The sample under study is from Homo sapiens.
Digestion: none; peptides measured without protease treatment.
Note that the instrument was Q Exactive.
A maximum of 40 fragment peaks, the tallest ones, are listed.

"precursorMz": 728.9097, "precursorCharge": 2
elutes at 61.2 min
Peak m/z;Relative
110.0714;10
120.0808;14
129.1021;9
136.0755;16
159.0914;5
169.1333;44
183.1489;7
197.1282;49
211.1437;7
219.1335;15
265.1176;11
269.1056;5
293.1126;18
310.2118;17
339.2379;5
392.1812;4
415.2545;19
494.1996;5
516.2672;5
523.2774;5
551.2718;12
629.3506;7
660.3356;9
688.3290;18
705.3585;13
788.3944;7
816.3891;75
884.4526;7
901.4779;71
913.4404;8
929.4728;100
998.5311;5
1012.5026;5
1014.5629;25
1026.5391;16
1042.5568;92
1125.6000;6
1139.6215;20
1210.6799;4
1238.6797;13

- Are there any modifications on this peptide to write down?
  No, none to report.

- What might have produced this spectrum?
  GGWLHHQIIPVLS (firm, 99%)

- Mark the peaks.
  929.4728 (b8); 1042.5568 (b9); 816.3891 (b7); 901.4779 (a8); 197.1282 (internal PV); 169.1333 (internal PV-CO); 1014.5629 (a9); 415.2545 (y4); 688.3290 (b6); 310.2118 (internal IPV); 219.1335 (y2); 1238.6797 (b11); 551.2718 (b5); 110.0714 (imm H); 660.3356 (a6); 211.1437 (internal IP); 788.3944 (a7); 183.1489 (internal IP-CO); 523.2774 (a5); 159.0914 (imm W); 516.2672 (internal LHHQ); 1210.6799 (a11)

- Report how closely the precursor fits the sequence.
  The calculated value is m/z 728.9066, and the resulting error is +4.2 ppm.

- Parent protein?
  Amelogenin, X isoform (AMELX, Q99217), residues 58 to 70.

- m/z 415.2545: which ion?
  Peak m/z 415.2545 -> y4: the last 4 residues (PVLS), charge 1+.